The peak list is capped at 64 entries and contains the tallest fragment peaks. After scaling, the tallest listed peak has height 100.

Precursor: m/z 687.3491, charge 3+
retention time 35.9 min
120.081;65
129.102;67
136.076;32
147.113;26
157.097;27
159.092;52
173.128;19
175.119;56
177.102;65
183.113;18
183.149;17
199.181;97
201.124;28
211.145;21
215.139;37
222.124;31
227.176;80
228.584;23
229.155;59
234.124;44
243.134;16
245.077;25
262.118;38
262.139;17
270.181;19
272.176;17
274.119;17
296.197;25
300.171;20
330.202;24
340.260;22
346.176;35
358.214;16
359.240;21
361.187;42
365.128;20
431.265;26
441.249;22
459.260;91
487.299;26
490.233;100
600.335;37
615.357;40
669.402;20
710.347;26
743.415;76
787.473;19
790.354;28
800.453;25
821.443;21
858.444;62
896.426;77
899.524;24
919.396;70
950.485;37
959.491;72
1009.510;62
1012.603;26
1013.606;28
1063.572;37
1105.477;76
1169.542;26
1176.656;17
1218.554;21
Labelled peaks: {"y1": 175.119, "y3": 359.240, "y4": 487.299, "y5": 615.357, "y7": 743.415, "y8": 858.444, "y9": 959.491, "b2": 227.176, "b3": 340.260, "a2": 199.181, "internal QQAL": 441.249}
ID: IIILDEADSMTDGAQQALR
Reliability: very strong
Chemical formula: C86H146N24O32S
Monoisotopic mass: 2059.0256 Da
Mass error: -0.0 ppm
Matched intensity: 24%
Taxon: Homo sapiens
Stretches of unproven order: L4-M10, G13-A14, A17-L18

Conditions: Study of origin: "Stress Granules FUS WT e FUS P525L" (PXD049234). The sample comes from Homo sapiens. Experimental condition: material: stress granule immunoprecipitate; genotype: FUS P525L; treatment: anti-GFP pull-down (GFP-G3BP1); stress: sodium arsenite 0.5 mM. Protease: trypsin. Mass spectrometer: Orbitrap Exploris 480. Fragmentation method: HCD.